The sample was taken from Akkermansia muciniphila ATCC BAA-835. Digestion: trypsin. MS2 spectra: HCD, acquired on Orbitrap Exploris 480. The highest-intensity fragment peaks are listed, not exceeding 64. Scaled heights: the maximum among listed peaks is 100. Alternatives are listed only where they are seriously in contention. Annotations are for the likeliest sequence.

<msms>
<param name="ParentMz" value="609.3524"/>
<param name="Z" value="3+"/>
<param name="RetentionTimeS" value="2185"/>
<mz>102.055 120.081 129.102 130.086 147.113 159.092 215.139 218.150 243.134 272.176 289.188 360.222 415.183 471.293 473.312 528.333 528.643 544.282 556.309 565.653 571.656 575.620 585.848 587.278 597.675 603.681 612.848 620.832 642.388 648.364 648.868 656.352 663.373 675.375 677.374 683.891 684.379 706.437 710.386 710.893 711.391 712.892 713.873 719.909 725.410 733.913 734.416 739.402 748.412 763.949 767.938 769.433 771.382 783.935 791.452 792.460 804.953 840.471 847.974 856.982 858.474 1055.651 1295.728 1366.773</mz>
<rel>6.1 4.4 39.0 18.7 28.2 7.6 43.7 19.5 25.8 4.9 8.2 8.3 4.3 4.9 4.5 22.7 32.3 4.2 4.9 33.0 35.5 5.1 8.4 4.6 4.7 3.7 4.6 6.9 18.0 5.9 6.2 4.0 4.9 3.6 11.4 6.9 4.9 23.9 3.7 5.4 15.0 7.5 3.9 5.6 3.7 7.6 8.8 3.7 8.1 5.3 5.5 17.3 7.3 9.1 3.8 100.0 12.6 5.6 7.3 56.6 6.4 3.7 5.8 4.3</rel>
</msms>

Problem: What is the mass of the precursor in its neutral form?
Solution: 1825.035 Da, from (m/z − 1.00728) × 3.

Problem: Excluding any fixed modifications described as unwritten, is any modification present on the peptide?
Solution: No, none to report.

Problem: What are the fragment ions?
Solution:
792.460	y15++
856.982	y16++
215.139	a2+
129.102	y1-H2O+
571.656	y16+++
528.643	y15+++
147.113	y1+
243.134	b2+
706.437	y13++
528.333	y10++
218.150	y2+
130.086	y1-NH3+
642.388	y12++
769.433	b14++
804.953	b15++
677.374	b12++
734.416	b13++ iso1
585.848	y11++
360.222	y4+
289.188	y3+
733.913	b13++
771.382	b7+
847.974	y16-H2O++
620.832	b11++
102.055	E immonium
840.471	b16++
763.949	y14++
556.309	b10++
473.312	y5+
415.183	b4+
1055.651	y10+
603.681	p-NH3+++

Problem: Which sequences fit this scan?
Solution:
#1 IEGDKLDLAREILAAAK: firm, 99%